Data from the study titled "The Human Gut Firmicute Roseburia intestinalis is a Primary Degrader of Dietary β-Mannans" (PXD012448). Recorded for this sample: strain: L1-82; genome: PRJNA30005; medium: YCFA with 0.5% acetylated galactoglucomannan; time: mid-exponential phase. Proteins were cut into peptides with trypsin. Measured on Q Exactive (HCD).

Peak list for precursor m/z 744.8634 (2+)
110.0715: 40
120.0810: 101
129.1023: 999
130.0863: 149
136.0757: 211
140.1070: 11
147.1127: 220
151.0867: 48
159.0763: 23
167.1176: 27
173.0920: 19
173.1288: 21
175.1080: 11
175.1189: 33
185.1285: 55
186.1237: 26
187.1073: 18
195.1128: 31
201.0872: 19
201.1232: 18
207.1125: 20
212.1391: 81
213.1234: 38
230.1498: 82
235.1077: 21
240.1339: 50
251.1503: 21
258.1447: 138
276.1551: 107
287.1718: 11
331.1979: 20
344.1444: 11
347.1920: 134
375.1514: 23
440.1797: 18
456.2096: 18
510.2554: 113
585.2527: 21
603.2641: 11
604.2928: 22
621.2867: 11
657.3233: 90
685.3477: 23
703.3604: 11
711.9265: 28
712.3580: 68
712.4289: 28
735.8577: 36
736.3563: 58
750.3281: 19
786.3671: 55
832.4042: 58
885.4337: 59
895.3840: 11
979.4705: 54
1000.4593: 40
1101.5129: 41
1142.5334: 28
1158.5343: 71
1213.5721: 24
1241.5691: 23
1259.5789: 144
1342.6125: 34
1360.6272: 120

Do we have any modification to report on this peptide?
Modifications to report: none.

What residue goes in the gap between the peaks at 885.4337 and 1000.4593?
The peaks are 115.0256 apart, matching aspartate (D) with residue mass 115.0269.

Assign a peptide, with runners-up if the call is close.
KTTGTDVEFYAEK (confidence 99%)

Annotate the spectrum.
120.0810 -> Imm-F, 129.1023 -> y1-H2O, 130.0863 -> y1-NH3, 136.0757 -> Imm-Y, 147.1127 -> y1, 159.0763 -> internal TG, 173.0920 -> internal AE-CO, 201.0872 -> internal AE, 207.1125 -> internal YA-CO, 212.1391 -> b2-H2O, 213.1234 -> b2-NH3, 230.1498 -> b2, 235.1077 -> internal YA, 258.1447 -> y2-H2O, 276.1551 -> y2, 331.1979 -> b3, 344.1444 -> internal DVE, 347.1920 -> y3, 375.1514 -> internal TGTD, 440.1797 -> internal EFY, 510.2554 -> y4, 604.2928 -> b6, 621.2867 -> y11-H2O^2, 657.3233 -> y5, 685.3477 -> b7-H2O, 703.3604 -> b7, 735.8577 -> p-H2O^2, 736.3563 -> p-NH3^2, 786.3671 -> y6, 832.4042 -> b8, 885.4337 -> y7, 979.4705 -> b9, 1000.4593 -> y8, 1101.5129 -> y9, 1142.5334 -> b10, 1158.5343 -> y10, 1213.5721 -> b11, 1241.5691 -> y11-H2O, 1259.5789 -> y11, 1342.6125 -> b12, 1360.6272 -> y12

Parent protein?
BIG2 domain-containing protein (RIL182_00866, C7GDV8), residues 179 to 191.

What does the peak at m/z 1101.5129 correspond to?
That peak, m/z 1101.5129, is y9: the last 9 residues (TDVEFYAEK), charge 1+.

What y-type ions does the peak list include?
y1, y2, y3, y4, y5, y6, y7, y8, y9, y10, y11 and y12.

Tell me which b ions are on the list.
b2, b3, b6, b7, b8, b9, b10, b11 and b12.